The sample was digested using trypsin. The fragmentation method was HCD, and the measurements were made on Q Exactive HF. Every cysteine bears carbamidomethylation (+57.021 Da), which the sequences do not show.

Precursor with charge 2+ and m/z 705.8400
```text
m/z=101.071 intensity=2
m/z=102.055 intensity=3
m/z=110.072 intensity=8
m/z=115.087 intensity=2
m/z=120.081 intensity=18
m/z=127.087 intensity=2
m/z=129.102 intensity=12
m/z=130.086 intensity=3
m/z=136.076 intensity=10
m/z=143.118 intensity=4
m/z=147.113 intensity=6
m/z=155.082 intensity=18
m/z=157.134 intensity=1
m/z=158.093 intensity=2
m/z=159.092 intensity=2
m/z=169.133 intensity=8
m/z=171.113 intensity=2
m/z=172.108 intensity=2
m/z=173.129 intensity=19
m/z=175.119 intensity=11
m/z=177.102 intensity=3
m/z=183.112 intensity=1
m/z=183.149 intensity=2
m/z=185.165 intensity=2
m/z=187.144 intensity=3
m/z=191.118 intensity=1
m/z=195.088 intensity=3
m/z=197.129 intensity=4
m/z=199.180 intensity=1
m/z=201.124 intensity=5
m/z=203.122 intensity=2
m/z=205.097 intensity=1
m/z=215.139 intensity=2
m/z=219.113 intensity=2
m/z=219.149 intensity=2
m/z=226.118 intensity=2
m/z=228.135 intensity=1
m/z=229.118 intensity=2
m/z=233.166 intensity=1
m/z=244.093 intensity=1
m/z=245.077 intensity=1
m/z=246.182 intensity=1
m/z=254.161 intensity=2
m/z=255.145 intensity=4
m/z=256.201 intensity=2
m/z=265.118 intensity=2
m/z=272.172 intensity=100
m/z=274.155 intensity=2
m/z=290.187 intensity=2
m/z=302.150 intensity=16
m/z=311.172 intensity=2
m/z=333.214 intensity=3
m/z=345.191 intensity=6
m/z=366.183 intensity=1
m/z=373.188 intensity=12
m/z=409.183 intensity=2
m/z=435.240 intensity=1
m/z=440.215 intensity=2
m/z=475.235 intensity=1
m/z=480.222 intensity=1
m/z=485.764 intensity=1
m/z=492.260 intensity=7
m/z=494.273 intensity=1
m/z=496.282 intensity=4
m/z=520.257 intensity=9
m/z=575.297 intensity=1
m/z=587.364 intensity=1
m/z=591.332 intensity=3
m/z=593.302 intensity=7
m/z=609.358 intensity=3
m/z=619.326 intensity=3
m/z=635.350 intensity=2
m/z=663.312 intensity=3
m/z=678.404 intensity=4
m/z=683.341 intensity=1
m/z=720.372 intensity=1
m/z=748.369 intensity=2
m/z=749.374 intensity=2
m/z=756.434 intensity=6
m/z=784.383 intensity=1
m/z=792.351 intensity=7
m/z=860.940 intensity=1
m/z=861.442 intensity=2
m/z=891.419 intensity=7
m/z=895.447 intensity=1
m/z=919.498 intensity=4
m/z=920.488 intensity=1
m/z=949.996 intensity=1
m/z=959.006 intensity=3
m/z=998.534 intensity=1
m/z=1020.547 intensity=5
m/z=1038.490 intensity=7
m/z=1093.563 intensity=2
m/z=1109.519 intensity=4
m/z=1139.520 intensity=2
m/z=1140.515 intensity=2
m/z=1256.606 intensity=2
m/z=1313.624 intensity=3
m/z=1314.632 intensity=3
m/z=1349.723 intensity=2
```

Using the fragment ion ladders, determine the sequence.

From precursor m/z 705.8400 and charge 2+, the neutral mass comes to 1409.665 Da.

From a start of water plus a proton (19.018), the y ions read from the C-terminal end:
y1 175.119: +156.101 = R
y2 272.172: +97.053 = P
y(n) 663.312: +391.140 = a gap of unknown composition
y(n) 792.351: +129.039 = E
y(n) 891.419: +99.068 = V
y(n) 1038.490: +147.071 = F
y(n) 1109.519: +71.029 = A
y(n) 1256.606: +147.087 = F
y(n) 1313.624: +57.018 = G
Beyond the last y ion, up to the whole peptide (MH+): 97.05 = P

b-ion ladder, read starting at the N-terminus, from a single proton (1.007):
b2 155.082: +154.075 = a gap that may be G + P (this step gives no order)
b3 302.150: +147.068 = F
b4 373.188: +71.038 = A
b5 520.257: +147.069 = F
b6 619.326: +99.069 = V
b7 748.369: +129.043 = E

Result: PGFAFVE[391.140]PR, incomplete where a mass is shown.

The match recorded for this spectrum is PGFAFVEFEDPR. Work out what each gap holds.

FED weighs 391.138, for the gap of 391.140.
Whole peptide: calculated 1409.662 Da, measured 1409.665.

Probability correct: 99%
Peak assignments: 175.119 [y1]; 272.172 [y2]; 663.312 [y5]; 792.351 [y6]; 891.419 [y7]; 1038.490 [y8]; 1109.519 [y9]; 1256.606 [y10]; 1313.624 [y11]; 155.082 [b2]; 302.150 [b3]; 373.188 [b4]; 520.257 [b5]; 619.326 [b6]; 748.369 [b7]; 158.093 [y1-17]; 254.161 [y2-18]; 255.145 [y2-17]; 127.087 [a2]; 274.155 [a3]; 345.191 [a4]; 492.260 [a5]; 591.332 [a6]; 720.372 [a7]; 177.102 [int. GF-28]; 191.118 [int. FA-28]; 201.124 [int. VE-28]; 205.097 [int. GF]; 219.113 [int. FA]; 229.118 [int. VE]; 245.077 [int. ED]; 366.183 [int. FAF]; 102.055 [immonium E]; 120.081 [immonium F]; 1314.632 [y11 13C]